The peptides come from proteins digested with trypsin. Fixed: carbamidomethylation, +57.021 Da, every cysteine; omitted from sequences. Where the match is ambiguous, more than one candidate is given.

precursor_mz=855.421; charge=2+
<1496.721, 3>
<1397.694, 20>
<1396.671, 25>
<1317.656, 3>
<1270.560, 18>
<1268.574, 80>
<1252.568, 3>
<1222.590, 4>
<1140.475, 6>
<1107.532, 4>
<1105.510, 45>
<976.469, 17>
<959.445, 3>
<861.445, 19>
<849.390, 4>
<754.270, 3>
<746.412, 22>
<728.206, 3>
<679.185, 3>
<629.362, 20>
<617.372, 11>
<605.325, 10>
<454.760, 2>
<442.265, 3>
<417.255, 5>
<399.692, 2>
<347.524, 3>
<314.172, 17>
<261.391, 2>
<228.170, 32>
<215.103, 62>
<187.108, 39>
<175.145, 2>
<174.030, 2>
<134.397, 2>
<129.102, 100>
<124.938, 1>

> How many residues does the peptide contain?
The peptide is 14 residues long.

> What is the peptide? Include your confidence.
{"DVVKYEDDESLNRK": "firm"}

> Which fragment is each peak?
y1-H2O (129.102); a2 (187.108); b2 (215.103); internal-VK (228.170); b3 (314.172); y3 (417.255); b4 (442.265); b5 (605.325); y5 (617.372); y6 (746.412); b7 (849.390); y7 (861.445); y8-NH3 (959.445); y8 (976.469); y9 (1105.510); y10 (1268.574); y11 (1396.671)

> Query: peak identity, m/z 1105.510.
m/z 1105.510 is assigned as y9, that is, the last 9 residues (EDDESLNRK), charge 1+.

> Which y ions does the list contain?
y3, y5, y6, y7, y8, y9, y10 and y11.

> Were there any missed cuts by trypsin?
Yes, 2; the enzyme did not cut after K4 and R13.

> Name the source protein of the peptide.
Peptide methionine sulfoxide reductase MsrA/MsrB (msrAB, O25011, Helicobacter pylori), residues 275 to 288.